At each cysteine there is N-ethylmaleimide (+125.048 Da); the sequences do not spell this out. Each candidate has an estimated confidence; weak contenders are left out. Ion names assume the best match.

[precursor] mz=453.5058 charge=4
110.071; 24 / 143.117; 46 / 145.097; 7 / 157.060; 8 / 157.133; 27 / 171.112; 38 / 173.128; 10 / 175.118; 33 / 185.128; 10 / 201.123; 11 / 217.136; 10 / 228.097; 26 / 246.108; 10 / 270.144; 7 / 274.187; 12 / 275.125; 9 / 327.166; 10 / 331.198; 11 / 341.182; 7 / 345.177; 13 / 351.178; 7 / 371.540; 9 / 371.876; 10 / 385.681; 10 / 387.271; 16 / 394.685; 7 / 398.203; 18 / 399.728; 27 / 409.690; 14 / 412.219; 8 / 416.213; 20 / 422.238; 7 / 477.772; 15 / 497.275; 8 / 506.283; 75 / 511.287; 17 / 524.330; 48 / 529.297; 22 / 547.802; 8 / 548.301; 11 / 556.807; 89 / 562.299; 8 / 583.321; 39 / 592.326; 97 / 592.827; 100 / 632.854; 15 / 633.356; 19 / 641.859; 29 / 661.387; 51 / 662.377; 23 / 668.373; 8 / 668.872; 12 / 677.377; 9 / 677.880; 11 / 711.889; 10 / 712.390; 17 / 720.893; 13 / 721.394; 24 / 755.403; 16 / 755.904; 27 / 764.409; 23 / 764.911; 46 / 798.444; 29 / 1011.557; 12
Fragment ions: 175.118 = y1 +R, 274.187 = y2 +V, 387.271 = y3 +L, 524.330 = y4 +H, 661.387 = y5 +H, 331.198 = y5++, 798.444 = y6 +H, 399.728 = y6++, 477.772 = y8++ +GV, 1011.557 = y9 +G, 506.283 = y9++, 556.807 = y10++ +T, 371.540 = y10+++, 592.326 = y11++ +A, 641.859 = y12++ +V, 677.377 = y13++ +A, 720.893 = y14++ +S, 764.409 = y15++ +S, 171.112 = b2 +VA, 529.297 = b6, 547.802 = y10-H2O++, 583.321 = y11-H2O++, 632.854 = y12-H2O++, 668.373 = y13-H2O++, 711.889 = y14-H2O++, 755.403 = y15-H2O++, 511.287 = b6-H2O, 143.117 = a2, 157.133 = internal AI-CO, 173.128 = internal IS-CO, 185.128 = internal AI, 201.123 = internal IS, 228.097 = internal SSA-H2O, 246.108 = internal SSA, 275.125 = internal HH, 345.177 = internal SSAV, 351.178 = internal GGVH, 110.071 = immonium H, 371.876 = y10+++ M+1, 592.827 = y11++ M+1, 633.356 = y12-H2O++ M+1, 668.872 = y13-H2O++ M+1, 677.880 = y13++ M+1, 712.390 = y14-H2O++ M+1, 755.904 = y15-H2O++ M+1
Suggested sequence: VAISSAVATGGVHHHLVR (prob. 0.99)
Mods: none | Elemental formula: C79H131N27O22 | Calculated mass: 1809.9962 Da | Error: -1.2 ppm | Bonds covered: 15 of 17 | Neutral mass: 1809.994 Da | Order not shown by the fragments: V1-A2, G11-V12

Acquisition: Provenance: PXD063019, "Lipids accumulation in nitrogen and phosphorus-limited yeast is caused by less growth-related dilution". Species in the dataset: Yarrowia lipolytica and Rhodotorula toruloides. Sample conditions: strain: IFO0880; material: cells; method: label-free data-dependent acquisition, Orbitrap Fusion Lumos. Proteolysis: trypsin. Ion dissociation was performed by HCD.